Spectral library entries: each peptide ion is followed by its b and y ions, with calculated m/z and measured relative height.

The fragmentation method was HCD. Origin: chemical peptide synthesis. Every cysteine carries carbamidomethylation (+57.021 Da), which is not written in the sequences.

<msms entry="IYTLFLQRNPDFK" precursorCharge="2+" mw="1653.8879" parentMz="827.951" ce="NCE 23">
<peak_mz>147.113 277.155 294.181 378.202 506.261 620.304 638.355 639.354 681.364 689.878 751.439 754.898 771.409 776.405 904.464 1017.548 1035.599 1149.641 1164.616 1361.721 1378.748 1508.790</peak_mz>
<relInt>10 8 100 11 21 4 4 10 10 25 3 9 13 9 13 15 9 22 14 76 7 9</relInt>
<annotation>"y1" "b2" "y2" "b3" "y4" "y5" "b5" "y10++" "b11++" "y11++" "b6" "b12++" "y12++" "y6" "y7" "y8" "b8" "b9" "y9" "b11" "y11" "b12"</annotation>
</msms>

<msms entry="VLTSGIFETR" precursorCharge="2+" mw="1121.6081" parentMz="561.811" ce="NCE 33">
<peak_mz>175.119 213.160 276.167 314.207 405.209 458.261 552.278 665.362 722.383 809.415 910.463 1023.547</peak_mz>
<relInt>4 40 16 5 6 1 26 8 30 39 100 8</relInt>
<annotation>"y1" "b2" "y2" "b3" "y3" "b5" "y4" "y5" "y6" "y7" "y8" "y9"</annotation>
</msms>

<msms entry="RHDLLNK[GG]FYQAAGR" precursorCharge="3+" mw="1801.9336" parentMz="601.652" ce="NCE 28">
<peak_mz>175.119 232.140 261.643 294.167 303.178 333.172 374.215 375.206 409.194 496.275 502.273 522.278 527.775 569.809 584.797 635.362 651.341 665.337 715.370 749.405 812.405 991.543 1054.543 1138.612</peak_mz>
<relInt>7 7 4 4 12 5 41 7 16 37 43 25 17 30 10 35 19 100 8 38 62 4 7 7</relInt>
<annotation>"y1" "y2" "b4++" "b2" "y3" "y6++" "y4" "b6++" "b3" "b7++" "y5" "b4" "y8++" "b8++" "y9++" "b5" "b9++" "y6" "b10++" "b6" "y7" "b7" "y8" "b8"</annotation>
</msms>

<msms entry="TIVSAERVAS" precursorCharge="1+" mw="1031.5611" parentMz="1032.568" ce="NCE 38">
<peak_mz>215.139 314.207 401.239 432.257 472.277 561.299 601.319 632.336 719.368 757.420 818.437 856.489 927.526 931.521</peak_mz>
<relInt>100 27 19 41 7 6 8 9 6 47 5 8 18 5</relInt>
<annotation>"b2" "b3" "b4" "y4" "b5" "y5" "b6" "y6" "y7" "b7" "y8" "b8" "b9" "y9"</annotation>
</msms>

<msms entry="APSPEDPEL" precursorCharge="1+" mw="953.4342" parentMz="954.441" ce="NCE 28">
<peak_mz>169.097 256.129 261.145 353.182 358.197 473.224 482.225 597.251 694.304 699.320 786.352 823.347 883.404</peak_mz>
<relInt>5 7 1 2 33 13 10 100 2 67 13 11 9</relInt>
<annotation>"b2" "b3" "y2" "b4" "y3" "y4" "b5" "b6" "b7" "y6" "y7" "b8" "y8"</annotation>
</msms>

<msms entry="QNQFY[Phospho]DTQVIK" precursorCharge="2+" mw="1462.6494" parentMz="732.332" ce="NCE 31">
<peak_mz>147.113 243.109 260.197 359.265 371.167 487.324 547.252 588.372 611.281 703.398 946.428 1093.497 1221.555 1335.598</peak_mz>
<relInt>85 53 77 49 16 19 21 46 10 58 100 93 4 5</relInt>
<annotation>"y1" "b2" "y2" "y3" "b3" "y4" "y8++" "y5" "y9++" "y6" "y7" "y8" "y9" "y10"</annotation>
</msms>

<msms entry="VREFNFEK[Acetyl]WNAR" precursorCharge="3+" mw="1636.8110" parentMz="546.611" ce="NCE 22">
<peak_mz>175.119 246.156 273.643 323.669 358.696 360.199 397.203 423.217 461.725 496.751 532.288 546.278 639.817 646.331 716.384 732.357 793.399 845.426 922.442 992.495 1092.547</peak_mz>
<relInt>3 6 8 4 17 23 8 6 9 12 5 100 6 27 46 1 22 13 17 2 12</relInt>
<annotation>"y1" "y2" "y4++" "b5++" "y5++" "y3" "b6++" "y6++" "b7++" "y7++" "b4" "y4" "b9++" "b5" "y5" "b11++" "b6" "y6" "b7" "y7" "b8"</annotation>
</msms>

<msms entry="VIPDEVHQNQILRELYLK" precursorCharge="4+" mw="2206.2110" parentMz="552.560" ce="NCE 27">
<peak_mz>147.113 213.160 551.986 595.000 633.343 665.693 709.412 777.941 827.475 891.997 949.510</peak_mz>
<relInt>1 7 1 2 3 100 2 4 1 2 2</relInt>
<annotation>"y1" "b2" "y13+++" "y14+++" "y15+++" "y16+++" "y11++" "y12++" "y13++" "y14++" "y15++"</annotation>
</msms>